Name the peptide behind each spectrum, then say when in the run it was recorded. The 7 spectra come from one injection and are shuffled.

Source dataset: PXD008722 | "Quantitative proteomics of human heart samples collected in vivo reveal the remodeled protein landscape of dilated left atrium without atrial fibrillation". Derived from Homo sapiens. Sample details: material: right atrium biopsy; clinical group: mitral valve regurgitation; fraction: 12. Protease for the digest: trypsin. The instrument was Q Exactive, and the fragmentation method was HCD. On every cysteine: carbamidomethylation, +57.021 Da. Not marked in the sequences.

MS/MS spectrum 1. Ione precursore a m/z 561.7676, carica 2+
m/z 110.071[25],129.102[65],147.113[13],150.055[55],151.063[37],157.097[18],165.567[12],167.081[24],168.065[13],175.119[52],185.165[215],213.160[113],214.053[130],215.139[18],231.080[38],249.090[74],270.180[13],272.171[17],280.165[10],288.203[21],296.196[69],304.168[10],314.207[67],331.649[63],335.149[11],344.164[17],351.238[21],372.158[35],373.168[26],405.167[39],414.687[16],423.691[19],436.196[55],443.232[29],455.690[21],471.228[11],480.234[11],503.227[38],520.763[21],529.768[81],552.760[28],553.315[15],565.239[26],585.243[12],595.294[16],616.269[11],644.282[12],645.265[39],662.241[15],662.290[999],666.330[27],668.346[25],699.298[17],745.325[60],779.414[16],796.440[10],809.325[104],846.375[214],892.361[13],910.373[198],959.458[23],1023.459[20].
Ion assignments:
175.12	y_1 +R
335.15	y_2 +C
436.20	y_3 +T
565.24	y_4 +E
662.29	y_5 +P
331.65	y_5++
809.33	y_6 +M[+15.9949]
405.17	y_6++
910.37	y_7 +T
455.69	y_7++
1023.46	y_8 +L
213.16	b_2 +VL
314.21	b_3 +T
644.28	y_5-H2O
645.27	y_5-NH3
745.33	y_6-CH4SO
373.17	y_6-CH4SO++
846.38	y_7-CH4SO
892.36	y_7-H2O
423.69	y_7-CH4SO++
959.46	y_8-CH4SO
503.23	y_8-H2O++
296.20	b_3-H2O
443.23	b_4-H2O
185.17	a_2
529.77	prec-CH4SO++
552.76	prec-H2O++
215.14	int. LT
231.08	int. TM[+15.9949]-H2O
249.09	int. TM[+15.9949]
Best hit: VLTM[+15.9949]PETCR - 0.99
RT (min): 16.7

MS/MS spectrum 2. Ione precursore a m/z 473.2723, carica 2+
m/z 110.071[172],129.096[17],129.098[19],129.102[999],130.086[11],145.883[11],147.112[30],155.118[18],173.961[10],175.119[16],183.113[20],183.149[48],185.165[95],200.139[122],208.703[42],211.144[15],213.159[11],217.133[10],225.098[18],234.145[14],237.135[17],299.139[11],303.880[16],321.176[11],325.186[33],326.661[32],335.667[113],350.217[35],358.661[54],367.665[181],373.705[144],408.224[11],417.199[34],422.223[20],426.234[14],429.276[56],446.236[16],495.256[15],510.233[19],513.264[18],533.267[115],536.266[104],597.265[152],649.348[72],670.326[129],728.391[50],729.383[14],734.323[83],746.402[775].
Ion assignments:
147.11	y_1 +K
234.15	y_2 +S
321.18	y_3 +S
422.22	y_4 +T
536.27	y_5 +N
649.35	y_6 +L
746.40	y_7 +P
373.71	y_7++
200.14	b_2 +AK
129.10	y_1-H2O
130.09	y_1-NH3
728.39	y_7-H2O
729.38	y_7-NH3
183.11	b_2-NH3
325.19	int. PLN
426.23	int. PLNT
513.26	int. PLNTS
Best hit: AKPLNTSSK - 0.99
RT (min): 2.2

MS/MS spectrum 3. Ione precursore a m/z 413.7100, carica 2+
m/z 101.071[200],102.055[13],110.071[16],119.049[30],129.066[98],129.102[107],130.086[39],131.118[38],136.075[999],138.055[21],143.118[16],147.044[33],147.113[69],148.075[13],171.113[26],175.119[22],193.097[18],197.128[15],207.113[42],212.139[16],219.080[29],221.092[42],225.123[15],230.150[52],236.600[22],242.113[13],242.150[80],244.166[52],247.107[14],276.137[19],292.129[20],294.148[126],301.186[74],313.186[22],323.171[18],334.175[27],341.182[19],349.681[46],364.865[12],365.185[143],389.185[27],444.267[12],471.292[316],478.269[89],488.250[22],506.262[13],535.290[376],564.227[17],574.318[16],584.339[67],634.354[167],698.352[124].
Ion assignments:
147.11	y_1 +K
294.15	y_2 +M[+15.9949]
365.19	y_3 +A
478.27	y_4 +L
535.29	y_5 +G
698.35	y_6 +Y
349.68	y_6++
129.07	b_2 +GA
292.13	b_3 +Y
129.10	y_1-H2O
130.09	y_1-NH3
230.15	y_2-CH4SO
276.14	y_2-H2O
301.19	y_3-CH4SO
471.29	y_5-CH4SO
634.35	y_6-CH4SO
101.07	a_2
143.12	int. GL-CO
171.11	int. GL
193.10	int. YG-CO
219.08	int. AM[+15.9949]
221.09	int. YG
242.15	int. GLA
334.18	int. YGL
389.19	int. GLAM[+15.9949]
136.08	imm. Y
Best hit: GAYGLAM[+15.9949]K - 0.99
RT (min): 15.3

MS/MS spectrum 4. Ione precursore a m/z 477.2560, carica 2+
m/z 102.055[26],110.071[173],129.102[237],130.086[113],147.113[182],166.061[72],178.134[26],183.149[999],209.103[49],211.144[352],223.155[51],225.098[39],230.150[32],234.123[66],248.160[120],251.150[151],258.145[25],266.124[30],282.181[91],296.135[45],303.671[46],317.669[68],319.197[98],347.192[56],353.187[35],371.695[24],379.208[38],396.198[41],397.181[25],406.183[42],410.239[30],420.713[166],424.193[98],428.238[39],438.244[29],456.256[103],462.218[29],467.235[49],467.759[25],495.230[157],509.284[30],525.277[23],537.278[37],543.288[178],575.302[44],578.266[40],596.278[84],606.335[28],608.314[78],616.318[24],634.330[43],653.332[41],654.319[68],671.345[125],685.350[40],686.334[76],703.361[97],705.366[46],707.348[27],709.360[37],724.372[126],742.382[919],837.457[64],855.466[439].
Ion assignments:
147.11	y_1 +K
347.19	y_3 +AE
462.22	y_4 +D
575.30	y_5 +L
703.36	y_6 +Q
420.71	y_7++ +H
251.15	b_2 +LH
379.21	b_3 +Q
129.10	y_1-H2O
130.09	y_1-NH3
258.15	y_2-H2O
685.35	y_6-H2O
686.33	y_6-NH3
223.16	a_2
102.06	imm. E
110.07	imm. H
Best hit: LHQLDAEK - 0.99
RT (min): 9.7

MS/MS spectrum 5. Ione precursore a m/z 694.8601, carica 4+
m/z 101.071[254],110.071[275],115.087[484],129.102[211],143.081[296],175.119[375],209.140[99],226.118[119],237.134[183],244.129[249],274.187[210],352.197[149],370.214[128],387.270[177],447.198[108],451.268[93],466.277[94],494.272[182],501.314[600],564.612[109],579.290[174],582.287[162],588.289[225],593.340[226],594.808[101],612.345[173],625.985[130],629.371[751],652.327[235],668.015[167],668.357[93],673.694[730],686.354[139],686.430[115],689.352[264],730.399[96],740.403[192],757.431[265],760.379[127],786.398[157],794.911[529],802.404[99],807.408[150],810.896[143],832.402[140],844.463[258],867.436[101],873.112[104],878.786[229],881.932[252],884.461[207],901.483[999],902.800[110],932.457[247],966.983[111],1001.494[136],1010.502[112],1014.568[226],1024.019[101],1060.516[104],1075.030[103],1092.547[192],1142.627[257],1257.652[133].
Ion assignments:
175.12	y_1 +R
274.19	y_2 +V
387.27	y_3 +L
501.31	y_4 +N
629.37	y_5 +Q
757.43	y_6 +Q
844.46	y_7 +S
901.48	y_8 +G
1014.57	y_9 +L
1142.63	y_11 +GA
1257.65	y_12 +D
794.91	y_15++ +PPH
1024.02	y_19++
1092.55	y_20++ +H
807.41	y_22+++ +HV
878.79	y_24+++ +TL
143.08	b_2 +AA
244.13	b_3 +T
494.27	b_5 +LH
593.34	b_6 +V
730.40	b_7 +H
932.46	b_9 +SD
1060.52	b_10 +Q
594.81	b_11++ +K
564.61	b_16+++
881.93	b_17++ +A
588.29	b_17+++
625.99	b_18+++ +L
966.98	b_19++ +G
1010.50	b_20++ +S
612.35	y_5-NH3
740.40	y_6-NH3
884.46	y_8-NH3
689.35	y_13-NH3++
786.40	y_15-NH3++
226.12	b_3-H2O
1001.49	b_20-H2O++
115.09	a_2
466.28	a_5
209.14	int. HV-CO
237.13	int. HV
352.20	int. TLH
447.20	int. PPHD
451.27	int. TLHV
101.07	imm. Q
110.07	imm. H
Best hit: AATLHVHSDQKPPHDGALGSQQNLVR - 0.99
RT (min): 22.4

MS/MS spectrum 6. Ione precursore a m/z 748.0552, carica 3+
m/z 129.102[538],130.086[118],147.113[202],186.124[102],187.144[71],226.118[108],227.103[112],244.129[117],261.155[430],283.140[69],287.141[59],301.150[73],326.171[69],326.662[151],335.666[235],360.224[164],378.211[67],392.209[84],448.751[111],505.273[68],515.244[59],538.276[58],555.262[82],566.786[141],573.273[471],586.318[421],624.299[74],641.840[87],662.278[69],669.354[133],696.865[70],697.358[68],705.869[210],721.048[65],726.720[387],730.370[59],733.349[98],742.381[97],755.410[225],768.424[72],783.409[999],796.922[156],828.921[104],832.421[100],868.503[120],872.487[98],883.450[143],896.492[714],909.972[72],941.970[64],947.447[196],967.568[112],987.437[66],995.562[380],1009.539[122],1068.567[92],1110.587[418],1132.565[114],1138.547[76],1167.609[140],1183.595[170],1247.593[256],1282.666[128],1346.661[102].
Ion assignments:
147.11	y_1 +K
261.16	y_2 +N
360.22	y_3 +V
586.32	y_5 +PE
733.35	y_6 +M[+15.9949]
832.42	y_7 +V
947.45	y_8 +D
538.28	y_9++ +K
1132.57	y_10 +G
566.79	y_10++
1247.59	y_11 +D
624.30	y_11++
1346.66	y_12 +V
730.37	y_13++ +L
573.27	b_5
287.14	b_5++
335.67	b_6++ +P
783.41	b_7 +I
392.21	b_7++
896.49	b_8 +L
448.75	b_8++
995.56	b_9 +V
1110.59	b_10 +D
1167.61	b_11 +G
705.87	b_13++ +KD
755.41	b_14++ +V
828.92	b_15++ +M[+15.9949]
941.97	b_17++ +PE
129.10	y_1-H2O
130.09	y_1-NH3
244.13	y_2-NH3
669.35	y_6-CH4SO
768.42	y_7-CH4SO
883.45	y_8-CH4SO
1068.57	y_10-CH4SO
1183.60	y_11-CH4SO
1282.67	y_12-CH4SO
555.26	b_5-H2O
326.66	b_6-H2O++
696.87	b_13-H2O++
697.36	b_13-NH3++
868.50	a_8
967.57	a_9
726.72	prec-CH4SO+++
742.38	prec-NH3+++
186.12	int. GK
227.10	int. PE
301.15	int. DGK
326.17	int. PEV
Best hit: NRSNTPILVDGKDVM[+15.9949]PEVNK - 0.99
RT (min): 28.6

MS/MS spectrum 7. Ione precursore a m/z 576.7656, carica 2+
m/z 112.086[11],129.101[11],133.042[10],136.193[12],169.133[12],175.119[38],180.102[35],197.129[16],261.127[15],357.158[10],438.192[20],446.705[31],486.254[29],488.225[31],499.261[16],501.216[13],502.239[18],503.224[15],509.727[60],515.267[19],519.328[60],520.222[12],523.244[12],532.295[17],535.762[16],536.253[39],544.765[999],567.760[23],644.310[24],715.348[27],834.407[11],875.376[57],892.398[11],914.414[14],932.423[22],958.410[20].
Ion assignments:
175.12	y_1 +R
532.30	y_4 +SNR
892.40	y_7 +CAE
446.71	y_7++
520.22	y_8++ +M[+15.9949]
261.13	b_2 +LM[+15.9949]
515.27	y_4-NH3
644.31	y_5-NH3
715.35	y_6-NH3
875.38	y_7-NH3
438.19	y_7-NH3++
488.23	y_8-CH4SO++
197.13	b_2-CH4SO
357.16	b_3-CH4SO
914.41	b_8-CH4SO
544.77	prec-CH4SO++
567.76	prec-H2O++
112.09	imm. R-NH3
133.04	imm. C(cam)
Best hit: LM[+15.9949]CAESNRR - 0.99
RT (min): 6.2